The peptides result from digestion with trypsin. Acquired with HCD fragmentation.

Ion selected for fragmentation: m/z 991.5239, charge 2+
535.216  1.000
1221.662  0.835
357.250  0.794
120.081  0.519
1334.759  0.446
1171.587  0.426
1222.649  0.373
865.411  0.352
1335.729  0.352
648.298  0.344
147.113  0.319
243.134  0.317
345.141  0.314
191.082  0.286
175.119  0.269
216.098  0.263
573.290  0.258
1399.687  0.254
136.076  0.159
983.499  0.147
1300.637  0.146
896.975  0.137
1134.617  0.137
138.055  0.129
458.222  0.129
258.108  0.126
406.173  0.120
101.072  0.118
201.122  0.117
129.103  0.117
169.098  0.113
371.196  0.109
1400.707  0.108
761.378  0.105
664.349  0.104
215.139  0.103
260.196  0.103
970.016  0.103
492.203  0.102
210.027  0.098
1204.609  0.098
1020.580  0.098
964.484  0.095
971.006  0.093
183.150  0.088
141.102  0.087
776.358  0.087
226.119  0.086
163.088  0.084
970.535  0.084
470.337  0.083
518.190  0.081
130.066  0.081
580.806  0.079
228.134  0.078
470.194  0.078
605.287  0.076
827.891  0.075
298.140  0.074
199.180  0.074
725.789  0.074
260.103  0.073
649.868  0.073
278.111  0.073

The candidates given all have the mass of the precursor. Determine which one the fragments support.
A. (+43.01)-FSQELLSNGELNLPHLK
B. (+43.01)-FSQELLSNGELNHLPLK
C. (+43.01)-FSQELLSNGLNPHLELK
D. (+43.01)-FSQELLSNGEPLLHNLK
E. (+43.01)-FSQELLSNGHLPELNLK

B
How many b and y ions does each candidate match? 12 for A, 14 for B, 12 for C, 12 for D and 12 for E.

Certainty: 99%
Peak identities: {"Q immonium": 101.072, "F immonium": 120.081, "y(1)-H2O": 129.103, "y(1)": 147.113, "a(1)": 163.088, "b(1)": 191.082, "internal LS": 201.122, "internal EL-CO": 215.139, "internal SQ": 216.098, "internal LN": 228.134, "internal EL": 243.134, "internal QE": 258.108, "b(2)-H2O": 260.103, "y(2)": 260.196, "b(2)": 278.111, "internal SQE": 345.141, "y(3)": 357.250, "internal QEL": 371.196, "b(3)": 406.173, "internal SQEL": 458.222, "y(4)": 470.337, "b(4)-NH3": 518.190, "b(4)": 535.216, "b(5)": 648.298, "b(6)": 761.378, "y(9)": 1020.580, "y(10)": 1134.617, "y(11)": 1221.662, "y(12)": 1334.759}